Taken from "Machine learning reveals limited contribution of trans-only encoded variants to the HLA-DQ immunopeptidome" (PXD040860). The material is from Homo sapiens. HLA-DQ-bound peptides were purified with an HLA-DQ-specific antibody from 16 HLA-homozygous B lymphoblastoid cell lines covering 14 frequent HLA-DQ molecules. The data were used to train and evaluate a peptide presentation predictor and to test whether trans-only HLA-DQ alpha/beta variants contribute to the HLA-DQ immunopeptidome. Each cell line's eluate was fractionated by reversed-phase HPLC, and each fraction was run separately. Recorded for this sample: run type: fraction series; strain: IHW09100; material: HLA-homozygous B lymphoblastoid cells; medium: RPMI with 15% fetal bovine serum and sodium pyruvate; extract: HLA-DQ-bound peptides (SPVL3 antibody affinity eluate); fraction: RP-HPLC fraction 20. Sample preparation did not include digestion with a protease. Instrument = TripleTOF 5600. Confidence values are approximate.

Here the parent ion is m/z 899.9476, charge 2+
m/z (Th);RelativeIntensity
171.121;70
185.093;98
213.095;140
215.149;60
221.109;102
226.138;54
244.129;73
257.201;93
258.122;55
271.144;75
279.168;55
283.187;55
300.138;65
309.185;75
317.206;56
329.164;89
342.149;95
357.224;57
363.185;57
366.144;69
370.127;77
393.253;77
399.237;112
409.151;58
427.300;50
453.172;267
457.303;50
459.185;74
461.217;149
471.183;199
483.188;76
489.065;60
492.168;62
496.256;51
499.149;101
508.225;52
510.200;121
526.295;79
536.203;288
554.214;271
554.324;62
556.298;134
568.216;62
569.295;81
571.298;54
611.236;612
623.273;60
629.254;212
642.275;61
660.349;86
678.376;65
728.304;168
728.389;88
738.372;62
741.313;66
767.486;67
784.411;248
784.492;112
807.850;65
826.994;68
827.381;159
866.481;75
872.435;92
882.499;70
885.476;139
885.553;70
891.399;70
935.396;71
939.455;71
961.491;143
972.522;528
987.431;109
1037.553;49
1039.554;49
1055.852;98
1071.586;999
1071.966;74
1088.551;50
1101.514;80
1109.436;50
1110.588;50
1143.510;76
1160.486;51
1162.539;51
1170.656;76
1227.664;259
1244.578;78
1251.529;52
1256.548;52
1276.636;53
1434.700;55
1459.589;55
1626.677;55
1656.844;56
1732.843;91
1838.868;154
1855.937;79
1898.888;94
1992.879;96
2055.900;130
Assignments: 461.217 -> y4, 784.411 -> y7, 885.476 -> y8, 972.522 -> y9, 1071.586 -> y10, 1170.656 -> y11, 1227.664 -> y12, 370.127 -> b3, 471.183 -> b4, 629.254 -> b6, 728.304 -> b7, 827.381 -> b8, 556.298 -> y5-H2O, 453.172 -> b4-H2O, 554.214 -> b5-H2O, 611.236 -> b6-H2O, 213.095 -> a2, 891.399 -> precursor-NH3^2+
Proposed sequence: [Gln->pyro-Glu]-QEETTGVVSTPLIRNGD (confident, 99%)
Matched intensity: 43% | Bond coverage: 9 of 16 | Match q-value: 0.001 | Protein's organism: Homo sapiens | Precursor neutral mass: 1797.881 Da